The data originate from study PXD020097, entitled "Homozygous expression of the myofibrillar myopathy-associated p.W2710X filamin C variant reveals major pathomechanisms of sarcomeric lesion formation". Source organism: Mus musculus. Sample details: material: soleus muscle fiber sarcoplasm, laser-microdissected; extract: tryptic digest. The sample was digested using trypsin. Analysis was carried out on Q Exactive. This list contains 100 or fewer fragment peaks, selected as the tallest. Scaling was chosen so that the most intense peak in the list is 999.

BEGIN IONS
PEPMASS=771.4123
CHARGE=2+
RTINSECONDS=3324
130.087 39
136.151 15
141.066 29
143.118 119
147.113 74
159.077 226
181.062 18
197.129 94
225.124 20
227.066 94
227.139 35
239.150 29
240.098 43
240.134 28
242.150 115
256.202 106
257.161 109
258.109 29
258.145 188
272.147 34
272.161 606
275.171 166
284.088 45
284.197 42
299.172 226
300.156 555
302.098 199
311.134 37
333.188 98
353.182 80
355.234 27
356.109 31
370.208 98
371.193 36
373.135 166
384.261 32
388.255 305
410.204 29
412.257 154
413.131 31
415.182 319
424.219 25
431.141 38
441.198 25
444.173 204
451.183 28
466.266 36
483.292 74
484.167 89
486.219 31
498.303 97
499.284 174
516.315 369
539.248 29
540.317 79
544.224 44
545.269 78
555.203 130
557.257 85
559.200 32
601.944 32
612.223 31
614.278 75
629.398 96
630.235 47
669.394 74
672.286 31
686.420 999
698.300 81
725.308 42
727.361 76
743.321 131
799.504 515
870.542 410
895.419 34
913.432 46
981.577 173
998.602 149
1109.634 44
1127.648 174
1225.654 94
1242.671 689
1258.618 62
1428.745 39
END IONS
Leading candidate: IE[Carbamidomethyl]DEQAIGIQLQK (60%); alternatively [Carbamidomethyl]-IEDEQAIGIQLQK (25%)
The site of the modification is ambiguous.
Neutral mass: 1540.810 Da
Ions assigned, assuming the first: {"686.420": "y6", "1242.671": "y11", "272.161": "a2", "300.156": "b2", "799.504": "y7", "870.542": "y8", "516.315": "y4", "415.182": "b3", "388.255": "y3", "299.172": "int GIQ", "444.173": "int DEQA", "302.098": "int E[Carbamidomethyl]D", "258.145": "y2-NH3", "499.284": "y4-NH3", "1127.648": "y10", "981.577": "y9-NH3", "275.171": "y2", "373.135": "int DEQ", "412.257": "int IGIQ", "998.602": "y9", "743.321": "b6", "242.150": "int IQ", "257.161": "y2-H2O", "370.208": "int QLQ", "498.303": "y4-H2O", "629.398": "y5", "1225.654": "y11-NH3", "483.292": "int IQLQ", "147.113": "y1", "669.394": "y6-NH3", "913.432": "b8", "284.088": "int E[Carbamidomethyl]D-H2O", "544.224": "b4", "1109.634": "y10-H2O", "240.098": "int EQ-H2O", "725.308": "b6-H2O", "284.197": "int IGI", "1428.745": "y12", "130.087": "y1-NH3", "431.141": "int E[Carbamidomethyl]DE", "895.419": "b8-H2O", "559.200": "int E[Carbamidomethyl]DEQ", "413.131": "int E[Carbamidomethyl]DE-H2O", "672.286": "b5", "258.109": "int EQ", "355.234": "int IQL"}